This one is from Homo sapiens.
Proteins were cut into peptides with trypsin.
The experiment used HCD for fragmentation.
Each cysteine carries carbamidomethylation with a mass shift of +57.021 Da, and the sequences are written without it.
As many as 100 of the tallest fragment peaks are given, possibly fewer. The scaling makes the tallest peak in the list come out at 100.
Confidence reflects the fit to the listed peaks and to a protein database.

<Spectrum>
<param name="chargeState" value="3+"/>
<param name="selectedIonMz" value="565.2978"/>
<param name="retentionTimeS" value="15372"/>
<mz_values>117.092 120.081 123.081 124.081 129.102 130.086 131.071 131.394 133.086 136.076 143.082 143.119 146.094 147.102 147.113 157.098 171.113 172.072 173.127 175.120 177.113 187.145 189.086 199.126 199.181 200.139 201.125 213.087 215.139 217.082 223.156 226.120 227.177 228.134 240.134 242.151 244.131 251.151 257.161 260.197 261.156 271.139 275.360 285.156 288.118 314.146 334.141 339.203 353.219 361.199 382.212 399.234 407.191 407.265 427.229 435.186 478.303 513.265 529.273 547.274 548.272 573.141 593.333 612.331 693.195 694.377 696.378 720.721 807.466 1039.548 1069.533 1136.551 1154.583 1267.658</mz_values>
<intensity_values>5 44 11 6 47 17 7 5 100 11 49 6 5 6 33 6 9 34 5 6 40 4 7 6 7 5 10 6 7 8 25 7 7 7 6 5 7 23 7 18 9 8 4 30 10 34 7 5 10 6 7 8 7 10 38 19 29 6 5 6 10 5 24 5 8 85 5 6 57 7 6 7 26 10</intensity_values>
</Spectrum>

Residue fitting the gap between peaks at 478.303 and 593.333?
The distance between the peaks is 115.030, which fits the residue mass of aspartate (D), 115.027.

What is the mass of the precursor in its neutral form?
1692.872 Da; that is (m/z − 1.00728) times 3.

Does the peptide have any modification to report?
Yes, list carbamylation on the N-terminus.

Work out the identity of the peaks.
imm F	120.08
y1-H2O	129.10
y1-NH3	130.09
b1	143.08
y1	147.11
int. GN	172.07
int. IT-CO	187.15
int. DT-CO	189.09
int. II-CO	199.18
int. NI-CO	200.14
int. IT	215.14
int. DT	217.08
int. II	227.18
int. NI	228.13
y2	260.20
int. GNI	285.16
int. TDA	288.12
b3	314.15
int. DAF	334.14
a4	399.23
y3	407.27
b4	427.23
int. TDAF	435.19
y4	478.30
y5	593.33
y6	694.38
y7	807.47
y9	1039.55
y10	1154.58
y11	1267.66

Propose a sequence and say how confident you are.
(carb)-VGNIIDTMITDAFLK
Estimated confidence: near certain